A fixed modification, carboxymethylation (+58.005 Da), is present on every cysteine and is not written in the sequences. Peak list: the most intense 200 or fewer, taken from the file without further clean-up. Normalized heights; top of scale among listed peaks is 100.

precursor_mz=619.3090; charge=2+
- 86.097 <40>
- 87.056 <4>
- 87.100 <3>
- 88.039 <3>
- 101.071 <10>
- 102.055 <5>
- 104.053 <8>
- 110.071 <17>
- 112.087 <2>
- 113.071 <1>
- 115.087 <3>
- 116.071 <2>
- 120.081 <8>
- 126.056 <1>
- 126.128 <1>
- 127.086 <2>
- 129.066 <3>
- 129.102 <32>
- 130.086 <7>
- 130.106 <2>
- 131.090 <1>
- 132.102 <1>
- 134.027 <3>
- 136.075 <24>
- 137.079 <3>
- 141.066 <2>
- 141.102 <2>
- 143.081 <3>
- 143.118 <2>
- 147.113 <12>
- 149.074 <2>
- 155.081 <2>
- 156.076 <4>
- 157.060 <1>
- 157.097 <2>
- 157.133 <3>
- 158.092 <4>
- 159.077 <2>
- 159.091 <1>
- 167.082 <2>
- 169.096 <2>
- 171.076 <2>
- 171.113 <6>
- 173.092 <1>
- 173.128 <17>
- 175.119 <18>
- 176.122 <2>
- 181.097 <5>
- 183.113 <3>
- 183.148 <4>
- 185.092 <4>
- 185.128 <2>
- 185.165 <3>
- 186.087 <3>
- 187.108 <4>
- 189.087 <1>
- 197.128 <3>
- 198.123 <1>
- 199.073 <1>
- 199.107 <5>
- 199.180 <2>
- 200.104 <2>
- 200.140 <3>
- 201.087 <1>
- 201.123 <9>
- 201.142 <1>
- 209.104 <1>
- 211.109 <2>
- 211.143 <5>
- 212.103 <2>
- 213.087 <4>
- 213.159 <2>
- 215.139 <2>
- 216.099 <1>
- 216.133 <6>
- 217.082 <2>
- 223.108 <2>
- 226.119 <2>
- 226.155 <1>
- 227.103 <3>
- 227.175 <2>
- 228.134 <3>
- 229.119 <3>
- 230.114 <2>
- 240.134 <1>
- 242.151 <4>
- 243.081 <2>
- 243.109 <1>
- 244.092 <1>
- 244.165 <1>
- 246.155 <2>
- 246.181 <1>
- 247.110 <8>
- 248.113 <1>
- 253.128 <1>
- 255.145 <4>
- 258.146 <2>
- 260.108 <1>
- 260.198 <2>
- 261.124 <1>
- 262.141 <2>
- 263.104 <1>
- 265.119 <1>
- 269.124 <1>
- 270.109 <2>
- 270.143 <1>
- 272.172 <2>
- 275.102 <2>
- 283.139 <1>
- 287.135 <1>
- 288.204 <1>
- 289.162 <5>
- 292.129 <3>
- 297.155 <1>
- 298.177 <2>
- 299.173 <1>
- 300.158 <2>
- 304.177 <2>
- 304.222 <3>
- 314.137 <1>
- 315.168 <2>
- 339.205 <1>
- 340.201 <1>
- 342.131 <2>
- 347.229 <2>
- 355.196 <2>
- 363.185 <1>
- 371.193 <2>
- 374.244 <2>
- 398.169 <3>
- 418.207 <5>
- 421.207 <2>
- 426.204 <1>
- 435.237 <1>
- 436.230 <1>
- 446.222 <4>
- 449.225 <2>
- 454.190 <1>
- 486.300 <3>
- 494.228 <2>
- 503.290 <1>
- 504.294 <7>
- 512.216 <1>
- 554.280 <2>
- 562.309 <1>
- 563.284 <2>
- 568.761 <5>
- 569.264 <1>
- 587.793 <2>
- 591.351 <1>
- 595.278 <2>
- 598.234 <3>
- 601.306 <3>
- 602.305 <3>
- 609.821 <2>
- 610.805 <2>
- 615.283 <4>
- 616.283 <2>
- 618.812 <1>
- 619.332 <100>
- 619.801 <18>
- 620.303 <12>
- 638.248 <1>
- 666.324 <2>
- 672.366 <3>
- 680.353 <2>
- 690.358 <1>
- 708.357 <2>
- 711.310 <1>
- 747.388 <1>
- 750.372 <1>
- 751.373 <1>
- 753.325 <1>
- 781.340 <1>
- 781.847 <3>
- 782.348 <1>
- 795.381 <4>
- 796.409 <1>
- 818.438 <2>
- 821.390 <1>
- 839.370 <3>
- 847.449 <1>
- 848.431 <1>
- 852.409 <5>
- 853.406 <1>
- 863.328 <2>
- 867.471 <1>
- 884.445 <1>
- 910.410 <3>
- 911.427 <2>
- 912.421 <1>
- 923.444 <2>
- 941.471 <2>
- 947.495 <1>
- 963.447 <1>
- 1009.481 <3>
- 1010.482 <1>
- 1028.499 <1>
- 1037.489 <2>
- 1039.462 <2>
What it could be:
* SLNAGSLTMSEK (98%)
PTMs: none
Monoisotopic mass: 1236.6020 Da
Error: +1.2 ppm
Intensity explained: 24%
Bond coverage: 9 of 11
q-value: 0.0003
Neutral mass: 1236.603 Da
Termini: one end was not made by the enzyme
Order taken from the database: S1-L2, S10-E11
Fragment matches: 86.097 imm(L/I); 87.056 imm(N); 87.100 imm(L/I)+i; 102.055 imm(E); 104.053 imm(M); 129.102 y1-H2O; 130.086 y1-NH3; 130.106 y1-H2O+i; 131.090 y1-NH3+i; 147.113 y1; 173.128 a2; 183.113 b2-H2O; 201.123 b2; 216.099 internal AGS; 243.109 internal NAG; 258.146 y2-H2O; 297.155 b3-H2O; 299.173 internal LNA; 315.168 b3; 363.185 y3; 426.204 b5-NH3; 494.228 y4; 595.278 y5; 610.805 p-NH3^2; 690.358 y6-H2O; 708.357 y6; 795.381 y7; 852.409 y8; 853.406 y8+i; 923.444 y9; 1037.489 y10

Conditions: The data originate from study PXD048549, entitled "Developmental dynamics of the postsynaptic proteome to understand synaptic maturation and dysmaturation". Species in the dataset: Callithrix jacchus and Mus musculus. The sample: health: normal; time: adult; extract: postsynaptic density fraction. Protease for the digest: trypsin. Fragmentation: HCD; instrument: Q Exactive HF-X.